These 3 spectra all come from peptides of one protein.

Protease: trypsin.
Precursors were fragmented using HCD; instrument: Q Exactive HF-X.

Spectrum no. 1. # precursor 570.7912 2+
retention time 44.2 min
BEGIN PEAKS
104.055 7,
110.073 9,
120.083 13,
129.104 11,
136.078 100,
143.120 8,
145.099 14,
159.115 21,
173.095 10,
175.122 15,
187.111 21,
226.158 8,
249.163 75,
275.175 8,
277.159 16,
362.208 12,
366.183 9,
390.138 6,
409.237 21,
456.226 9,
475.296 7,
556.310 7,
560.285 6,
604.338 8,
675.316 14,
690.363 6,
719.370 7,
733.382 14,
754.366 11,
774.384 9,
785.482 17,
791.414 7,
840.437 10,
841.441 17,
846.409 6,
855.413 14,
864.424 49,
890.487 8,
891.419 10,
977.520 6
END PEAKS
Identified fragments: y3+ = 275.175, y4+ = 362.208, y5+ = 475.296, y6+ = 604.338, y7+ = 733.382, y8+ = 864.424, b2+ = 277.159, y1-H2O+ = 129.104, y2-NH3+ = 187.111, y8-H2O+ = 846.409, a2+ = 249.163, internal-MEE = 390.138, imm(M) = 104.055, imm(Y) = 136.078
Ranked matches:
- YIMEELSAGK (almost certain)
Probably co-isolated: QTIADAGYGDYFPHR, 3+, precursor 570.94. Ions: y1+ = 175.122, y3+ = 409.237, y4+ = 556.310, y5+ = 719.370, y7+ = 891.419

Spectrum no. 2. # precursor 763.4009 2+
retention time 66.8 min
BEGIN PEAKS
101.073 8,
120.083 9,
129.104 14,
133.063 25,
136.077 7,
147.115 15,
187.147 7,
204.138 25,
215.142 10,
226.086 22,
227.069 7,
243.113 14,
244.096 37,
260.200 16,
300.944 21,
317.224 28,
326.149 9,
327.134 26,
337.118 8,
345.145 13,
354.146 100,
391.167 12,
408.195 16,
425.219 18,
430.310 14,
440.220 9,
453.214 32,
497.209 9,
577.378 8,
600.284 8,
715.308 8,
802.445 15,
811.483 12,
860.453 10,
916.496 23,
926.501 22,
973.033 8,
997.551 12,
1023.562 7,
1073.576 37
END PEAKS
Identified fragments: y1+ = 147.115, y2+ = 204.138, y3+ = 317.224, y4+ = 430.310, y5+ = 577.378, y7+ = 811.483, y8+ = 926.501, y9+ = 1073.576, b2+ = 226.086, b3+ = 354.146, b4+ = 453.214, b5+ = 600.284, b6+ = 715.308, y1-H2O+ = 129.104, b3-NH3+ = 337.118, a3+ = 326.149, a4+ = 425.219, internal-NQ = 243.113, internal-FDYA = 497.209, imm(Q) = 101.073, imm(F) = 120.083, imm(Y) = 136.077
Ranked matches:
- [Gln->pyro-Glu]-QNQVFDYAFILGK (almost certain)

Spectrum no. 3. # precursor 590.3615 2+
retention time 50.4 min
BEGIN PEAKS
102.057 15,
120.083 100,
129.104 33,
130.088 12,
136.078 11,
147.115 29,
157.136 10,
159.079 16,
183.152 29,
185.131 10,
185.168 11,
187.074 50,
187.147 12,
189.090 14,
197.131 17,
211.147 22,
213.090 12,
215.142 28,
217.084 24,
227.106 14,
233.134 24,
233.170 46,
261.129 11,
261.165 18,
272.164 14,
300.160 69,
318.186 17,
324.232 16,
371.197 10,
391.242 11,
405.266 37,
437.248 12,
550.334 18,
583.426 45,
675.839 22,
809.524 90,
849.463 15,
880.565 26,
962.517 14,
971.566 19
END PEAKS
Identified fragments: y1+ = 147.115, y5+ = 583.426, y7+ = 809.524, y7++ = 405.266, y8+ = 880.565, b2+ = 187.074, b3+ = 300.160, b4+ = 371.197, y1-H2O+ = 129.104, y1-NH3+ = 130.088, a2+ = 159.079, a3+ = 272.164, internal-PLI = 324.232, internal-PEPL = 437.248, internal-PEPLI = 550.334, imm(E) = 102.057
Ranked matches:
- GEIAPEPLIIK (almost certain)

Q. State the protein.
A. Class I SAM-dependent rRNA methyltransferase (rlmI, A0A1D2K448, Brochothrix thermosphacta).

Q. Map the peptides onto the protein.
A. QNQVFDYAFILGK (66-78), GEIAPEPLIIK (170-180), YIMEELSAGK (208-217).

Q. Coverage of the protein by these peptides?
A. Together they cover 34 out of 392 residues (9%).